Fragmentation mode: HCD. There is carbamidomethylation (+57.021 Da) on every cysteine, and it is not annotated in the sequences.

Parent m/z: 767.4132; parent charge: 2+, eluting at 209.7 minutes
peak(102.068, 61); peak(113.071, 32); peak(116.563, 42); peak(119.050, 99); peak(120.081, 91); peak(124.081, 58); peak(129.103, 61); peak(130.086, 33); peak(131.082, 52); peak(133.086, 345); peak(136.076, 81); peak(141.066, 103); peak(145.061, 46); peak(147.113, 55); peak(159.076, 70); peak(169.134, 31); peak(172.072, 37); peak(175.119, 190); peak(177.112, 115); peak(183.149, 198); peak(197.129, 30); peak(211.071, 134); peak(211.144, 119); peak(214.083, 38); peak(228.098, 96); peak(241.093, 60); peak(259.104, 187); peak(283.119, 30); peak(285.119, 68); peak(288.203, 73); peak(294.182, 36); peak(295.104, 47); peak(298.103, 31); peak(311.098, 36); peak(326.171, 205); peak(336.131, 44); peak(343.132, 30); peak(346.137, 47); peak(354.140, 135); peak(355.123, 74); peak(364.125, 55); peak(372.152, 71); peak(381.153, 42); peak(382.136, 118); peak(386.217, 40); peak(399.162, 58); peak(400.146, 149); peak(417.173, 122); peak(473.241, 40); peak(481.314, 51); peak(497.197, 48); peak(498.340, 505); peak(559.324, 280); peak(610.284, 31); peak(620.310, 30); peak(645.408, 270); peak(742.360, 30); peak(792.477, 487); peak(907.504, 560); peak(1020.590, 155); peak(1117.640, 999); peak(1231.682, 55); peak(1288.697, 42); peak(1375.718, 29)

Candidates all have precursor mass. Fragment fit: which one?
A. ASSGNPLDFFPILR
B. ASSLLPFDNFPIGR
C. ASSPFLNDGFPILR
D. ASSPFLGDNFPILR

ASSGNPLDFFPILR, option A.

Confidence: 0.90
Peak labels:
120.081 immonium F
131.082 a2
141.066 b2-H2O
145.061 int SG
159.076 b2
172.072 int GN
175.119 y1
183.149 int PL-CO
211.144 int PL
228.098 b3-H2O
241.093 int SGN-H2O
259.104 int SGN
285.119 b4-H2O
288.203 y2
326.171 int PLD
346.137 int SSGN
399.162 b5-H2O
400.146 b5-NH3
417.173 b5
473.241 int PLDF
481.314 y4-NH3
497.197 b6-NH3
498.340 y4
559.324 y9^2+
610.284 b7-NH3
620.310 int PLDFF
645.408 y5
792.477 y6
907.504 y7
1020.590 y8
1117.640 y9
1231.682 y10
1288.697 y11